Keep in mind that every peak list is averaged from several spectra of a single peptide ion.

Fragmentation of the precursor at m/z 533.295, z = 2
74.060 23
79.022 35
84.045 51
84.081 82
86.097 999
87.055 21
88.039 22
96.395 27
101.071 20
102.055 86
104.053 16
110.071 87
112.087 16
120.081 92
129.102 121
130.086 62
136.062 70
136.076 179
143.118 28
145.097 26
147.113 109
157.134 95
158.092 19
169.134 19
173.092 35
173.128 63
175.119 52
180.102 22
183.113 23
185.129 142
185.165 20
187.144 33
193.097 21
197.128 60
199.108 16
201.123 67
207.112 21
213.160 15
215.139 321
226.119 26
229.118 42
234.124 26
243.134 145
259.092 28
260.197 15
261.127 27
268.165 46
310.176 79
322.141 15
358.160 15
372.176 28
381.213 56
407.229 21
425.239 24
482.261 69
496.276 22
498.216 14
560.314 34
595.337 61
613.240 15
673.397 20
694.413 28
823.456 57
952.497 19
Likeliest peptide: LEEVLTAYK - very high
PTMs: none; Molecular formula: C49H80N10O16; Explained intensity: 67%; Backbone bonds with an ion: 7 of 8; Source protein: Serine/threonine-protein kinase toxin HipA (hipA, P23874); Organism: Escherichia coli; Residues the ladder does not order: V4-L5
Peaks accounted for: y1 = 147.113; y2 = 310.176; y3 = 381.213; y4 = 482.261; y6 = 694.413; y7 = 823.456; y8 = 952.497; b2 = 243.134; b3 = 372.176; y1-H2O = 129.102; y1-NH3 = 130.086; a2 = 215.139; int TA-CO = 145.097; int TA = 173.092; int VL-CO = 185.165; int EV-CO = 201.123; int VL = 213.160; int EV = 229.118; int EE = 259.092; int EEV = 358.160; imm T = 74.060; imm E-H2O = 84.045; imm K-NH3 = 84.081; imm L/I = 86.097; imm E = 102.055; imm Y = 136.076

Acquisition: The sample derives from Escherichia coli. Fragment ions were generated by HCD.